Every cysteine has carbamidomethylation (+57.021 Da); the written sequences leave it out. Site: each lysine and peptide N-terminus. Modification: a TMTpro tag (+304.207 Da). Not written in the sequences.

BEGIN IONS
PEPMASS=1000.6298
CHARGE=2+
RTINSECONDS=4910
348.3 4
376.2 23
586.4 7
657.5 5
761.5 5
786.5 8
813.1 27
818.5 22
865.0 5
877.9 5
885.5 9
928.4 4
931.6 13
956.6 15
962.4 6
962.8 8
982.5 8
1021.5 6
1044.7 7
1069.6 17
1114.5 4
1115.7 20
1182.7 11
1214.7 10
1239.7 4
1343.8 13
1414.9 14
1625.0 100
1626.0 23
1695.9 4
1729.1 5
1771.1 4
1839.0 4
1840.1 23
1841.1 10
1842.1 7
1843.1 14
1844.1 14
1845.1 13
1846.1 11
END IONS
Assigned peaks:
761.5: y4
818.5: y5 +G
931.6: y6 +L
1044.7: y7 +L
1115.7: y8 +A
1214.7: y9 +V
1343.8: y10 +E
1414.9: y11 +A
1625.0: y13 +PL
813.1: y13^2+
376.2: b1 +A
586.4: b3 +PL
657.5: b4 +A
786.5: b5 +E
885.5: b6 +V
956.6: b7 +A
1069.6: b8 +L
1182.7: b9 +L
1239.7: b10 +G
1729.1: b12 +GK
865.0: b12^2+
348.3: a1
1626.0: y13 isotope
First choice: APLAEVALLGGKPR (0.99)
Modified residues: only the fixed ones; Monoisotopic mass: 1999.2439 Da; Precursor error: +0.6 ppm; Cleavages seen: 10 of 13; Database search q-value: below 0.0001; Taxon: Streptomyces formicae

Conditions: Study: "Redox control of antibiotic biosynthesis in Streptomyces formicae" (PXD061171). Taxon: Streptomyces formicae. Enzyme used for proteolysis: trypsin. Instrument used: Orbitrap Eclipse. Fragmentation used: CID. Fragment masses are of low resolution, good to about 0.5 m/z.